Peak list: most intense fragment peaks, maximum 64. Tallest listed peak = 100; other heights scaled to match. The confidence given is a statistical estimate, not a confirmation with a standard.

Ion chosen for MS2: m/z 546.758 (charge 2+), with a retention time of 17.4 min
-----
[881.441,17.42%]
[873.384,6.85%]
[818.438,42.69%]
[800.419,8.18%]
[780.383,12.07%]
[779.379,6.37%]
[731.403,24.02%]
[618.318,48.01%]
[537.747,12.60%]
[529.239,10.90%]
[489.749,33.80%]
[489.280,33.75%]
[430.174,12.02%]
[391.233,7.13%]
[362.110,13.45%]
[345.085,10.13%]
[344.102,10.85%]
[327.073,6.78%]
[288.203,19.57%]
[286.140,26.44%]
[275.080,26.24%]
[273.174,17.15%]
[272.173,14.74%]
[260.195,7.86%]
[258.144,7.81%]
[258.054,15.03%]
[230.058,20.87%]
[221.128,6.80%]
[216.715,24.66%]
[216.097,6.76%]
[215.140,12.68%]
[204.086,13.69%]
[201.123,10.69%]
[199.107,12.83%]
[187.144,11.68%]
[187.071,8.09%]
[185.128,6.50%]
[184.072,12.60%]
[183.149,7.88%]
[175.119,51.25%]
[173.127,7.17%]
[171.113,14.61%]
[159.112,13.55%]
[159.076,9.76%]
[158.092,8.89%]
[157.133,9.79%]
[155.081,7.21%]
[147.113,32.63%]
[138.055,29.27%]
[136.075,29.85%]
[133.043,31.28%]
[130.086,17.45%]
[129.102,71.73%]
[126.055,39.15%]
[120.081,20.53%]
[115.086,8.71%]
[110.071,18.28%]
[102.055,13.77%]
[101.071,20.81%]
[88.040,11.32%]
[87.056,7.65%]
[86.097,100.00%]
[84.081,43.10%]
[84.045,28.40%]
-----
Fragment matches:
| m/z | ion |
|---|---|
| 175.12 | y1 +R |
| 489.28 | y4 +SQV |
| 618.32 | y5 +E |
| 731.40 | y6 +L |
| 818.44 | y7 +S |
| 275.08 | b2 +C(cam)N |
| 362.11 | b3 +S |
| 158.09 | y1-NH3 |
| 800.42 | y7-H2O |
| 258.05 | b2-NH3 |
| 344.10 | b3-H2O |
| 345.09 | b3-NH3 |
| 133.04 | a1 |
| 537.75 | precursor-H2O 2+ |
| 84.05 | imm(E-H2O) |
| 86.10 | imm(L/I) |
| 87.06 | imm(N) |
| 101.07 | imm(Q) |
| 102.06 | imm(E) |
Best candidate: C(cam)NSLESQVR (99%)
Modified residues: carbamidomethylation on C1
Formula: C42H73N15O17S
Intensity explained: 40%
Order not fixed by the main ion series: C1-N2, S6-V8

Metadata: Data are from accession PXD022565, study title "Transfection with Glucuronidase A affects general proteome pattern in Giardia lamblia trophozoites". The origin of the sample is Giardia duodenalis assemblage B. Recorded for this sample: strain: WBC6; material: trophozoites; genotype: wild type (untransfected); medium: modified TYI-S-33. The peptides come from proteins digested with trypsin. Acquisition details: instrument Q Exactive HF, fragmentation HCD.